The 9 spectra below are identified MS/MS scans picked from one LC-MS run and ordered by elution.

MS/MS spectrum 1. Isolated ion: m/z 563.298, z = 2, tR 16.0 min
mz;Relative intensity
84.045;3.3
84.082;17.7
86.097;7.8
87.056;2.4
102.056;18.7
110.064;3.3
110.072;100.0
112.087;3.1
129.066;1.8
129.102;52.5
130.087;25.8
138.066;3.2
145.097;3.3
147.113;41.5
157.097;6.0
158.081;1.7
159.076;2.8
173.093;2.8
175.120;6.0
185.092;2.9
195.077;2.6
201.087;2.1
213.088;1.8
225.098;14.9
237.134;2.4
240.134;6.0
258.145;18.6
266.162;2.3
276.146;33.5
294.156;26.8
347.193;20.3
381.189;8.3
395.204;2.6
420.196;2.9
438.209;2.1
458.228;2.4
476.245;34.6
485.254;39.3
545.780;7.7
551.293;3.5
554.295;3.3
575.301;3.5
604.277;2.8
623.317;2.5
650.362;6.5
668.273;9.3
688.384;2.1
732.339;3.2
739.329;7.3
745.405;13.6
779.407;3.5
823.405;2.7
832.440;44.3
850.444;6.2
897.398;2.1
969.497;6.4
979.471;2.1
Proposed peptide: GVHSGLVEAEK
Confidence in the match: 0.99
Modified residues: none
Intensity explained: 88%
Precursor neutral mass: 1124.581 Da
Annotation: 147.113 is y1, 347.193 is y3, 476.245 is y4, 575.301 is y5, 688.384 is y6, 745.405 is y7, 832.440 is y8, 969.497 is y9, 485.254 is y9++, 157.097 is b2, 294.156 is b3, 381.189 is b4, 438.209 is b5, 551.293 is b6, 276.146 is b6++, 650.362 is b7, 779.407 is b8, 850.444 is b9, 979.471 is b10, 130.087 is y1-NH3, 258.145 is y2-H2O, 458.228 is y4-H2O, 420.196 is b5-H2O, 129.102 is a2, 266.162 is a3, 554.295 is p-H2O++, 173.093 is EA-CO internal, 201.087 is EA internal, 225.098 is HS internal, 237.134 is VH internal, 395.204 is HSGL internal, 84.045 is Imm-E-H2O, 84.082 is Imm-K-NH3, 86.097 is Imm-L/I, 102.056 is Imm-E, 110.072 is Imm-H

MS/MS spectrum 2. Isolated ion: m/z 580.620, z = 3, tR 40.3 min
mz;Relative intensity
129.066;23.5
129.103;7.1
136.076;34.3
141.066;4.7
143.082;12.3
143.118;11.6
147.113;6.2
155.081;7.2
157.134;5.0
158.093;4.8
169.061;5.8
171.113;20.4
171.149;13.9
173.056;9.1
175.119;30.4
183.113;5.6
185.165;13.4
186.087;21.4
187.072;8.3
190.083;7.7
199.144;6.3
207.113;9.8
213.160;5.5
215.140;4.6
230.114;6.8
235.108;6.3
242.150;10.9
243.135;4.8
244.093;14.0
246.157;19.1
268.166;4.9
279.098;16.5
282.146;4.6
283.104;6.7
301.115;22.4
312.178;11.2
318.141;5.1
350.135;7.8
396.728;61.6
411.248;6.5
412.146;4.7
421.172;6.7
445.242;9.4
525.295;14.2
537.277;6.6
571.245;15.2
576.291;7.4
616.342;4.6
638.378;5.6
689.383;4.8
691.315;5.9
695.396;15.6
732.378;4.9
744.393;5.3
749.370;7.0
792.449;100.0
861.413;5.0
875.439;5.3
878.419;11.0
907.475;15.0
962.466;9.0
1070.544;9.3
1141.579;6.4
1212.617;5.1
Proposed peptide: GADGQVAAYDPGLNVHR
Confidence in the match: 0.99
Modified residues: none
Intensity explained: 72%
Precursor neutral mass: 1738.838 Da
Annotation: 175.119 is y1, 312.178 is y2, 411.248 is y3, 525.295 is y4, 638.378 is y5, 695.396 is y6, 792.449 is y7, 396.728 is y7++, 907.475 is y8, 1070.544 is y9, 1141.579 is y10, 1212.617 is y11, 129.066 is b2, 244.093 is b3, 301.115 is b4, 158.093 is y1-NH3, 445.242 is y8-H2O++, 283.104 is b4-H2O, 412.146 is b5-NH3, 143.082 is AA internal, 143.118 is VA-CO internal, 155.081 is PG internal, 171.113 is VA internal, 173.056 is DG internal, 186.087 is GQ internal, 187.072 is AD internal, 207.113 is AY-CO internal, 235.108 is AY internal, 242.150 is VAA internal, 268.166 is PGL internal, 279.098 is YD internal, 350.135 is AYD internal, 421.172 is AAYD internal, 136.076 is Imm-Y

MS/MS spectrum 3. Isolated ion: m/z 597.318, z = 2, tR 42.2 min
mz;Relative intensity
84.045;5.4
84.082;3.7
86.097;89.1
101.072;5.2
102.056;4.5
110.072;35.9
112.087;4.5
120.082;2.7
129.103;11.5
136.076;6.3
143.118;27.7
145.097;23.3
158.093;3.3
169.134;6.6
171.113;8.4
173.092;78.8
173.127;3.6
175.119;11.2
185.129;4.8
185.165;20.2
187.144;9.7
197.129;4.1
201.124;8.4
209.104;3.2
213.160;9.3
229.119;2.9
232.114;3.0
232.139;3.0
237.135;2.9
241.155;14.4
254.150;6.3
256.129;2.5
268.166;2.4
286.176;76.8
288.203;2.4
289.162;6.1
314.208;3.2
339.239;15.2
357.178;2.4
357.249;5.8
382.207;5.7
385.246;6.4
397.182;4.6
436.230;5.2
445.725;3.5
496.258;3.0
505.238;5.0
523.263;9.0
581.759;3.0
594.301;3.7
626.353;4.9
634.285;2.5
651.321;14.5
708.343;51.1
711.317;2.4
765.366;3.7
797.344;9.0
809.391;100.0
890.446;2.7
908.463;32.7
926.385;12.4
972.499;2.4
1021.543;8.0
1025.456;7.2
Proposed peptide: TALVTGGASGFGR
Confidence in the match: 0.99
Modified residues: none
Intensity explained: 70%
Precursor neutral mass: 1192.621 Da
Annotation: 175.119 is y1, 232.139 is y2, 436.230 is y4, 523.263 is y5, 594.301 is y6, 651.321 is y7, 708.343 is y8, 809.391 is y9, 908.463 is y10, 1021.543 is y11, 173.092 is b2, 286.176 is b3, 385.246 is b4, 158.093 is y1-NH3, 890.446 is y10-H2O, 445.725 is y10-H2O++, 268.166 is b3-H2O, 145.097 is a2, 357.249 is a4, 173.127 is VT-CO internal, 185.129 is AL internal, 185.165 is LV-CO internal, 201.124 is VT internal, 213.160 is LV internal, 314.208 is LVT internal, 86.097 is Imm-L/I, 112.087 is Imm-R-NH3, 120.082 is Imm-F

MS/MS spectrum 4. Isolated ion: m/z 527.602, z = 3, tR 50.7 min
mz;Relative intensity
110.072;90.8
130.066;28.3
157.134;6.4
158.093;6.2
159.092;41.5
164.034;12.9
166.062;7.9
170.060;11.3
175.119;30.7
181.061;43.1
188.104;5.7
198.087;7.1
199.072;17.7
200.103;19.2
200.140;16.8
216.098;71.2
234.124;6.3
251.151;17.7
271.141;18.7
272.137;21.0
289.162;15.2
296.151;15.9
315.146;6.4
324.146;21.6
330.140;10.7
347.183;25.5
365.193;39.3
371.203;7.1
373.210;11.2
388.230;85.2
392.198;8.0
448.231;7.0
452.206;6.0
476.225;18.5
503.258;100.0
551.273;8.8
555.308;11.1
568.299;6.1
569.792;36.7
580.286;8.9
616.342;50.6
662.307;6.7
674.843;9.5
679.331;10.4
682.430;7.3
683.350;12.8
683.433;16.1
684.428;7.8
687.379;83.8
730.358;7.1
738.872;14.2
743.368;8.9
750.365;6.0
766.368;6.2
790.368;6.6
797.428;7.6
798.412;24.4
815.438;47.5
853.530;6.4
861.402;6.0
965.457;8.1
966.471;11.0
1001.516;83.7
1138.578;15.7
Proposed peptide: SQNIHWQALDVNR
Confidence in the match: 0.99
Modified residues: none
Intensity explained: 76%
Precursor neutral mass: 1579.784 Da
Annotation: 175.119 is y1, 289.162 is y2, 388.230 is y3, 503.258 is y4, 616.342 is y5, 687.379 is y6, 815.438 is y7, 1001.516 is y8, 1138.578 is y9, 569.792 is y9++, 683.350 is y11++, 216.098 is b2, 330.140 is b3, 580.286 is b5, 766.368 is b6, 965.457 is b8, 158.093 is y1-NH3, 272.137 is y2-NH3, 371.203 is y3-NH3, 797.428 is y7-H2O, 798.412 is y7-NH3, 674.843 is y11-NH3++, 738.872 is y12-NH3++, 198.087 is b2-H2O, 199.072 is b2-NH3, 188.104 is a2, 200.103 is QA internal, 251.151 is IH internal, 296.151 is HW-CO internal, 315.146 is WQ internal, 324.146 is HW internal, 365.193 is NIH internal, 452.206 is HWQ internal, 551.273 is NIHW internal, 110.072 is Imm-H, 159.092 is Imm-W

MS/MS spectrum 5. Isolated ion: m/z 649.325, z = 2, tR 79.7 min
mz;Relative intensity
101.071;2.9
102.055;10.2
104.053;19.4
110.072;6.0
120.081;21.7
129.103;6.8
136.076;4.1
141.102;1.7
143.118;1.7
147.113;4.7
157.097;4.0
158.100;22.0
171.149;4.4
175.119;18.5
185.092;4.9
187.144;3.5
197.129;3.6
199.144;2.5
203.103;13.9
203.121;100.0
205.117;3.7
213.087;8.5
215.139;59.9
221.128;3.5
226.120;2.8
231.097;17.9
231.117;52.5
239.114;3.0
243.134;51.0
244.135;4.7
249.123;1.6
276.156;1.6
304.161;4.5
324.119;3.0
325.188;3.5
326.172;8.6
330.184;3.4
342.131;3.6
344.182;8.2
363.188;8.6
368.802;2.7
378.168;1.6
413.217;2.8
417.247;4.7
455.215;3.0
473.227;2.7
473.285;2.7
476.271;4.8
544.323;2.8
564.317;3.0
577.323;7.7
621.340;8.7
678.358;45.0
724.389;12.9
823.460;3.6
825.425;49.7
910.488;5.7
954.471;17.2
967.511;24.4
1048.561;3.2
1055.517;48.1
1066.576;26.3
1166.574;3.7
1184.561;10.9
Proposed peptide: IETEFGGFLER
Confidence in the match: 0.99
Modified residues: none
Intensity explained: 52%
Precursor neutral mass: 1296.635 Da
Annotation: 175.119 is y1, 304.161 is y2, 417.247 is y3, 564.317 is y4, 621.340 is y5, 678.358 is y6, 825.425 is y7, 413.217 is y7++, 954.471 is y8, 1055.517 is y9, 1184.561 is y10, 243.134 is b2, 344.182 is b3, 473.227 is b4, 326.172 is b3-H2O, 455.215 is b4-H2O, 215.139 is a2, 203.103 is ET-CO internal, 213.087 is ET-H2O internal, 231.097 is ET internal, 378.168 is TEF internal, 102.055 is Imm-E, 120.081 is Imm-F
Probable co-eluting peptide: MVVGSVFTLSEK (2+, m/z 648.85): 147.113 is y1, 231.117 is b2, 276.156 is y2, 330.184 is b3, 363.188 is y3, 476.271 is y4, 577.323 is y5, 724.389 is y6, 823.460 is y7, 910.488 is y8, 967.511 is y9, 1066.576 is y10

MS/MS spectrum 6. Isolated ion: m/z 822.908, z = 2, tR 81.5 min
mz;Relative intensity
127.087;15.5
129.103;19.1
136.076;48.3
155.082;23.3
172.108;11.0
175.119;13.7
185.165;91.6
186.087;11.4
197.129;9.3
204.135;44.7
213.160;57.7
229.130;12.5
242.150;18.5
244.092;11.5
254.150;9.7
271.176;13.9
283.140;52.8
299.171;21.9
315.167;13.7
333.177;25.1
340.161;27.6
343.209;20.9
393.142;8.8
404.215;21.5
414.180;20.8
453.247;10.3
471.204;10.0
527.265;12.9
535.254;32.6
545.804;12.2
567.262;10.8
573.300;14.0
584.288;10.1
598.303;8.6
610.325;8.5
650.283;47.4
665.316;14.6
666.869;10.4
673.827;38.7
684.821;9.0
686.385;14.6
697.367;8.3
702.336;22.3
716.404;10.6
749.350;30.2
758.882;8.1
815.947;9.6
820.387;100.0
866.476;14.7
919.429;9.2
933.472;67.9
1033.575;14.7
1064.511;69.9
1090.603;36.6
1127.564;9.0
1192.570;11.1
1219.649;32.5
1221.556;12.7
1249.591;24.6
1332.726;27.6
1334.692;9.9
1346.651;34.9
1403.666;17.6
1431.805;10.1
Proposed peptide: GALGPGQMIAVDMAEGK
Confidence in the match: 0.99
Modified residues: none
Intensity explained: 59%
Precursor neutral mass: 1643.801 Da
Annotation: 204.135 is y2, 333.177 is y3, 404.215 is y4, 535.254 is y5, 650.283 is y6, 749.350 is y7, 820.387 is y8, 933.472 is y9, 1064.511 is y10, 1192.570 is y11, 1249.591 is y12, 1346.651 is y13, 673.827 is y13++, 1403.666 is y14, 702.336 is y14++, 758.882 is y15++, 242.150 is b3, 299.171 is b4, 453.247 is b6, 129.103 is y1-H2O, 315.167 is y3-H2O, 665.316 is y13-NH3++, 271.176 is a4, 127.087 is GP-CO internal, 155.082 is GP internal, 186.087 is GQ internal, 283.140 is PGQ internal, 340.161 is GPGQ internal, 414.180 is PGQM internal, 527.265 is PGQMI internal, 598.303 is PGQMIA internal
Probable co-eluting peptide: VIYDNETGAAVIEGPIHLTEPAR (3+, m/z 822.43): 175.119 is y1, 213.160 is b2, 343.209 is y3, 573.300 is y5, 686.385 is y6, 1033.575 is y9, 1090.603 is y10, 1219.649 is y11, 1332.726 is y12, 1431.805 is y13

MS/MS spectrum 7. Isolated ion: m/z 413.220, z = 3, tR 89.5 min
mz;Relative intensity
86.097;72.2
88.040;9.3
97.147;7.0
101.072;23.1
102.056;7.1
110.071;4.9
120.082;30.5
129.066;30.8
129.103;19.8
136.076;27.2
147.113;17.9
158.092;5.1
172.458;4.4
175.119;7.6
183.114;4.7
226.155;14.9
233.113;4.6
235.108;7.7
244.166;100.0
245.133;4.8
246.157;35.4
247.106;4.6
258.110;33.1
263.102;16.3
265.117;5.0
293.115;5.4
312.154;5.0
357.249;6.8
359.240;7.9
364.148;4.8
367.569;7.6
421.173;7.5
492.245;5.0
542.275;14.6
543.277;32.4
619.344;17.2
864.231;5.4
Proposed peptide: GAEYVVDFLPK
Confidence in the match: 0.99
Modified residues: none
Intensity explained: 74%
Precursor neutral mass: 1236.638 Da
Annotation: 147.113 is y1, 244.166 is y2, 357.249 is y3, 619.344 is y5, 129.066 is b2, 258.110 is b3, 421.173 is b4, 129.103 is y1-H2O, 226.155 is y2-H2O, 101.072 is a2, 235.108 is DF-CO internal, 263.102 is DF internal, 265.117 is EY-CO internal, 293.115 is EY internal, 364.148 is AEY internal, 86.097 is Imm-L/I, 88.040 is Imm-D, 102.056 is Imm-E, 120.082 is Imm-F, 136.076 is Imm-Y

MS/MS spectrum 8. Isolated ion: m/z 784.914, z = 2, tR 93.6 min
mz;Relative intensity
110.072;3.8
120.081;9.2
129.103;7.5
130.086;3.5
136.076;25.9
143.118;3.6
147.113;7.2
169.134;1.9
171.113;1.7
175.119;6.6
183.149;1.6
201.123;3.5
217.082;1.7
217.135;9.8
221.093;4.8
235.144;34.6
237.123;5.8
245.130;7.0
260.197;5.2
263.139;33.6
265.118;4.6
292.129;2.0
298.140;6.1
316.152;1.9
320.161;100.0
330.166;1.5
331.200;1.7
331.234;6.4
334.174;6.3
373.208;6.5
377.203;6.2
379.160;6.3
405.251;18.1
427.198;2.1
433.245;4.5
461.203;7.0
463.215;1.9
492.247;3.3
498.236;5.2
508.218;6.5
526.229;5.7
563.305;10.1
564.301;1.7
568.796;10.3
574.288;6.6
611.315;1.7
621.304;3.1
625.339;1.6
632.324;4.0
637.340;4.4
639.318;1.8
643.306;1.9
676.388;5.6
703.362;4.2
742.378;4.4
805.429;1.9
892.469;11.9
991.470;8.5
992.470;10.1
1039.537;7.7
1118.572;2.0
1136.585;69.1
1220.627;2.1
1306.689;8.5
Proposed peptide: VYGLPFSEISVTEK
Confidence in the match: 0.99
Modified residues: none
Intensity explained: 74%
Precursor neutral mass: 1567.813 Da
Annotation: 147.113 is y1, 377.203 is y3, 563.305 is y5, 676.388 is y6, 805.429 is y7, 892.469 is y8, 1039.537 is y9, 1136.585 is y10, 568.796 is y10++, 625.339 is y11++, 1306.689 is y12, 263.139 is b2, 320.161 is b3, 433.245 is b4, 129.103 is y1-H2O, 130.086 is y1-NH3, 1118.572 is y10-H2O, 245.130 is b2-H2O, 235.144 is a2, 405.251 is a4, 143.118 is GL-CO internal, 171.113 is GL internal, 201.123 is IS internal, 217.082 is SE internal, 221.093 is YG internal, 330.166 is SEI internal, 461.203 is PFSE internal, 574.288 is PFSEI internal, 120.081 is Imm-F, 136.076 is Imm-Y
Probable co-eluting peptide: VSFVASTEGGMDIEEVAASTPEK (3+, m/z 785.37): 334.174 is b3, 373.208 is y3, 632.324 is y6, 703.362 is y7

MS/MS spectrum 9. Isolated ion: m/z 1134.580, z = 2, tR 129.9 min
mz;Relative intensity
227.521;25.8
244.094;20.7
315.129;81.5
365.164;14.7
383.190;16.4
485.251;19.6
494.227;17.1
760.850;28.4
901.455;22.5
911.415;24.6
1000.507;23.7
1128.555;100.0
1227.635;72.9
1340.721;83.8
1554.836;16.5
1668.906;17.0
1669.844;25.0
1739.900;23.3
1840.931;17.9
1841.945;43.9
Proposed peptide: QDAITADNVLVQVETSVFYR
Confidence in the match: 0.99
Modified residues: none
Intensity explained: 71%
Precursor neutral mass: 2267.145 Da
Annotation: 485.251 is y3, 901.455 is y7, 1000.507 is y8, 1128.555 is y9, 1227.635 is y10, 1340.721 is y11, 1739.900 is y15, 1840.931 is y16, 244.094 is b2, 315.129 is b3, 911.415 is b9-NH3

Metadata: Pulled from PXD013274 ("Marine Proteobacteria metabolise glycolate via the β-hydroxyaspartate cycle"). The biological source of the sample is Paracoccus denitrificans PD1222. Mid-exponential cells in minimal medium with succinate or glycolate; SDS lysis with heat and sonication, TCEP reduction, iodoacetamide alkylation, SP3 cleanup, trypsin digestion, C18 desalting; LC-MS/MS on Q Exactive. Sample conditions: strain: PD1222; material: cells; time: mid-exponential phase; extract: SDS lysate, tryptic peptides (SP3). The protease used was trypsin. Instrument | Q Exactive.